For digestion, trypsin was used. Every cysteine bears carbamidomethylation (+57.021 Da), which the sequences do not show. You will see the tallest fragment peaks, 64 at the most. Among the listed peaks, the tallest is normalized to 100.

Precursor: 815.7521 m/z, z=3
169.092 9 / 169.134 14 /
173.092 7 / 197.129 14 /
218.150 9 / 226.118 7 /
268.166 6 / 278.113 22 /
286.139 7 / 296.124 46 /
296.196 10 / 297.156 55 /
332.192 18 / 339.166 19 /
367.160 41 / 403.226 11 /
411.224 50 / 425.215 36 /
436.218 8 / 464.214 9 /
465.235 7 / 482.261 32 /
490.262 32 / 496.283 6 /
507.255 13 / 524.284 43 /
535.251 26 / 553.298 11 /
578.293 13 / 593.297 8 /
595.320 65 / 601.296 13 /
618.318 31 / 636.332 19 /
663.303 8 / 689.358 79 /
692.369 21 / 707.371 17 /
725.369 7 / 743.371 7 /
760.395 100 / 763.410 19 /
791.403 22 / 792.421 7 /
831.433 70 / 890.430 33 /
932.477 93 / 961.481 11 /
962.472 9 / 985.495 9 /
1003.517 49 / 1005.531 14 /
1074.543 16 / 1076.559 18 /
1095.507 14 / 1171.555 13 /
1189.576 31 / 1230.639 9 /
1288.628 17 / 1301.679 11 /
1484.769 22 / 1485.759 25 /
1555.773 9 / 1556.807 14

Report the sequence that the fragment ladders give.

Converting the precursor at m/z 815.7521 (3+) to neutral mass gives 2444.234 Da.

Take water plus a proton (19.018) as the start and read the y series from the C-terminus:
y2 218.150: +199.132 = a gap, perhaps A + K
y3 332.192: +114.042 = N
y4 403.226: +71.034 = A
y5 490.262: +87.036 = S
y6 618.318: +128.056 = Q
y7 689.358: +71.040 = A
y8 760.395: +71.037 = A
y9 831.433: +71.038 = A
y10 932.477: +101.044 = T
y11 1003.517: +71.040 = A
y12 1074.543: +71.026 = A
y13 1189.576: +115.033 = D
y ion 1484.769: +295.193 = a gap, left open
From the final y ion to the full peptide (MH+): 960.47 = a gap, left open

In the b series, reading runs from the N-terminus and begins at a proton (1.007):
b ion 296.124: +295.117 = a gap, left open
b ion 367.160: +71.036 = A
b ion 464.214: +97.054 = P
b ion 535.251: +71.037 = A
b ion 663.303: +128.052 = Q
b ion 890.430: +227.127 = a gap, perhaps A + R, or L/I + N, or Q + V
b ion 961.481: +71.051 = A

Partial sequence: (295.117 Da)APAQ(227.127 Da)A(295.193 Da)DAATAAAQSAN(199.132 Da).

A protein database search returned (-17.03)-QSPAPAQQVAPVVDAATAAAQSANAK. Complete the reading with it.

(-17.03)-QSP weighs 295.117, for the gap of 295.117.
QV weighs 227.127, for the gap of 227.127.
PVV weighs 295.190, for the gap of 295.193.
AK weighs 199.132, for the gap of 199.132.
Peptide mass: 2444.230 Da (calculated).

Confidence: 0.99
What each peak is: y2 at 218.150; y3 at 332.192; y4 at 403.226; y5 at 490.262; y6 at 618.318; y7 at 689.358; y8 at 760.395; y9 at 831.433; y10 at 932.477; y11 at 1003.517; y12 at 1074.543; y13 at 1189.576; y16 at 1484.769; b3 at 296.124; b4 at 367.160; b5 at 464.214; b6 at 535.251; b7 at 663.303; b9 at 890.430; b10 at 961.481; y6-NH3 at 601.296; y8-NH3 at 743.371; y11-H2O at 985.495; y13-H2O at 1171.555; b3-H2O at 278.113; a4 at 339.166; a5 at 436.218; a6 at 507.255; int. PV-CO at 169.134; int. AT at 173.092; int. PV at 197.129; int. VAP at 268.166; int. VDA at 286.139; int. PVV at 296.196; int. PAQ at 297.156; int. PVVD at 411.224; int. PAQQ at 425.215; int. PVVDA at 482.261; int. PAQQV at 524.284; int. PVVDAA at 553.298; int. PAQQVA at 595.320